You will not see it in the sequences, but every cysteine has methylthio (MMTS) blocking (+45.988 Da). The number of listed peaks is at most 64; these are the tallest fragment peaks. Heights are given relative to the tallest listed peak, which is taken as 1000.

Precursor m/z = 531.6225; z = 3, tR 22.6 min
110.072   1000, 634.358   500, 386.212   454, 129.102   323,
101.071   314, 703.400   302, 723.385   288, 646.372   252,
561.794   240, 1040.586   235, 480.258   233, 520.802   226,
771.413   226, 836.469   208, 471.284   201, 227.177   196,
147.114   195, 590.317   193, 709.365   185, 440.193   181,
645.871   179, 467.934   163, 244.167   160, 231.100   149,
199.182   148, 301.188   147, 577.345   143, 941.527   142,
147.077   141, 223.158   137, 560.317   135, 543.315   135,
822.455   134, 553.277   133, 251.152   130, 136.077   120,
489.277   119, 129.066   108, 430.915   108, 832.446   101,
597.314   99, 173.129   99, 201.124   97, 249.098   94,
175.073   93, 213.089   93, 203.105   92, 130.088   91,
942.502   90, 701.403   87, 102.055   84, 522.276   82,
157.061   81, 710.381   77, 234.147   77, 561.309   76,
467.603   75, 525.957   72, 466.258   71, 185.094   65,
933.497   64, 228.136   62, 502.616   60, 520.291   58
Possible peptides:
#1 SSQHIVGIHYAVGPK (confidence 0.99)
Chemical formula: C72H113N21O20 | Mass error: -0.9 ppm | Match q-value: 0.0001 | Protein's organism: Saccharomyces cerevisiae | Measured neutral mass: 1591.846 Da | Residues whose order the peaks leave open: none
Fragment ions: imm. Q (101.071), imm. H (110.072), y(1)-H2O+ (129.102), y(1)-NH3+ (130.088), imm. Y (136.077), a(2)+ (147.077), y(1)+ (147.114), b(2)-H2O+ (157.061), b(2)+ (175.073), int. HI-CO (223.158), int. AVG (228.136), y(2)+ (244.167), int. HI (251.152), y(3)+ (301.188), y(7)++ (386.212), b(4)+ (440.193), b(9)++ (480.258), y(14)+++ (502.616), y(10)++ (520.802), parent-NH3+++ (525.957), b(5)+ (553.277), b(10)++ (561.794), y(11)++ (577.345), b(11)++ (597.314), y(6)+ (634.358), y(12)++ (645.871), y(12)++ isotope (646.372), y(13)-NH3++ (701.403), b(7)+ (709.365), y(7)+ (771.413), b(8)+ (822.455), y(9)+ (941.527), b(9)-NH3+ (942.502), y(10)+ (1040.586)

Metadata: In terms of species, the sample is from Saccharomyces cerevisiae. Experimental condition: material: mitochondria; method: Orbitrap Exploris 480, DDA positive mode. The digest was prepared with trypsin.